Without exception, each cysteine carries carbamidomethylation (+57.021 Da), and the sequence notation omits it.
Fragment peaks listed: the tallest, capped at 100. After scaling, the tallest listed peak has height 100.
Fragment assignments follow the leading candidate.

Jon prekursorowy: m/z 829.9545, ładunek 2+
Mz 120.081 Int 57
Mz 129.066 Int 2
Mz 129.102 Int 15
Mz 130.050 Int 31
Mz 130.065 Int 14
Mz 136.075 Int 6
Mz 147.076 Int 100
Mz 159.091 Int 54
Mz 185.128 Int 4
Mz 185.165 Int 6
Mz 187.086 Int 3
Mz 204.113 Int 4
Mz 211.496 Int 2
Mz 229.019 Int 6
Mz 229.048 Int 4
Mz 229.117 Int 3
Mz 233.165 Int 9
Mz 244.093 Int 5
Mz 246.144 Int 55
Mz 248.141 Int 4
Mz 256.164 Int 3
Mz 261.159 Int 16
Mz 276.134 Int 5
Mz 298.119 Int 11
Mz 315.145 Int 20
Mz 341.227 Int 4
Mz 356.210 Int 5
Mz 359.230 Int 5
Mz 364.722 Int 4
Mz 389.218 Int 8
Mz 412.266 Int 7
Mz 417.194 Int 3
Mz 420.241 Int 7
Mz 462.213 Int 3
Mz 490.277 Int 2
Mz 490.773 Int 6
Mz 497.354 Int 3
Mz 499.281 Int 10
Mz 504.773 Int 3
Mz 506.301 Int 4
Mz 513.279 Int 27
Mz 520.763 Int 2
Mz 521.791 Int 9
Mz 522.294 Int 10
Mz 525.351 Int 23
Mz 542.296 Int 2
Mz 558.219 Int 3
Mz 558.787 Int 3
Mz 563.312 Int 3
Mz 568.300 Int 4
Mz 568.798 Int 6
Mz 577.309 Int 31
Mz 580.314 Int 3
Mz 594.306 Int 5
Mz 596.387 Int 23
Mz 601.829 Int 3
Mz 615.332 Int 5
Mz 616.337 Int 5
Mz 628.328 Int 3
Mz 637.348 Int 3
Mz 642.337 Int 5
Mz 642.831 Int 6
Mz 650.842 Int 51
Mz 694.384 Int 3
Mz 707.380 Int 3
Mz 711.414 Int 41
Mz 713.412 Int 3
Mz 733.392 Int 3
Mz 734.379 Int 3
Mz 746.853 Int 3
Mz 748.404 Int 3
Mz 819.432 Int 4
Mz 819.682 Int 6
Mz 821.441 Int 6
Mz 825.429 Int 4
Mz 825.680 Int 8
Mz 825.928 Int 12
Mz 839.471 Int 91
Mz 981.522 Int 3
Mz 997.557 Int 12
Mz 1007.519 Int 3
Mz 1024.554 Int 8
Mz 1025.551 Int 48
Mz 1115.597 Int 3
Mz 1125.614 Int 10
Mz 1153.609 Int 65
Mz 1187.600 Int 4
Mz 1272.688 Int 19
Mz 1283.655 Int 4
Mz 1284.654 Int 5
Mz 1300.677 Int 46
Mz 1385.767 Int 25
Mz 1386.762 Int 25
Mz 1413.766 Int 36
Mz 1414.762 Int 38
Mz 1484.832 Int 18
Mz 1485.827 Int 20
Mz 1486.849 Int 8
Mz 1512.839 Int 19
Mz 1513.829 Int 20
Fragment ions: 147.076 is y1; 246.144 is y2; 359.230 is y3; 506.301 is y4; 341.227 is b3; 412.266 is b4; 525.351 is b5; 596.387 is b6; 711.414 is b7; 356.210 is b7²⁺; 839.471 is b8; 420.241 is b8²⁺; 1025.551 is b9; 513.279 is b9²⁺; 1153.609 is b10; 577.309 is b10²⁺; 1300.677 is b11; 650.842 is b11²⁺; 1413.766 is b12; 707.380 is b12²⁺; 1512.839 is b13; 129.066 is y1-H2O; 130.050 is y1-NH3; 229.117 is y2-NH3; 694.384 is b7-NH3; 568.300 is b10-H2O²⁺; 568.798 is b10-NH3²⁺; 1283.655 is b11-NH3; 748.404 is b13-NH3²⁺; 497.354 is a5; 997.557 is a9; 1125.614 is a10; 1272.688 is a11; 1385.767 is a12; 1484.832 is a13; 821.441 is parent-NH3²⁺; 185.128 is int. LA; 233.165 is int. FL-CO; 244.093 is int. DQ; 248.141 is int. QF-CO; 256.164 is int. LAA; 261.159 is int. FL; 276.134 is int. QF; 315.145 is int. QW; 389.218 is int. QFL; 462.213 is int. WQF; 120.081 is F immonium; 159.091 is W immonium; 1284.654 is b11-NH3 iso1; 1386.762 is a12 iso1; 1414.762 is b12 iso1; 1485.827 is a13 iso1
Proposed sequence: RLAALADQWQFLVQ
P(correct): 0.99
Runners-up: none
Modified residues: none; Calculated mass: 1657.8940 Da; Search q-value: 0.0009; Protein: Spectrin alpha chain, non-erythrocytic 1 (SPTAN1, Q13813); Location: 1632-1645; Precursor neutral mass: 1657.894 Da; Peptide ends: one end was not made by the enzyme; Stretches of unproven order: R1-A3

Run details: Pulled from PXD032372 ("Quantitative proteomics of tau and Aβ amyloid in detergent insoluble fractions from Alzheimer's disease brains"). organism=Homo sapiens. Recorded for this sample: material: frontal cortex; clinical group: Alzheimer's disease. Proteolysis: Lys-N. Precursors were fragmented using HCD; instrument: Orbitrap Eclipse.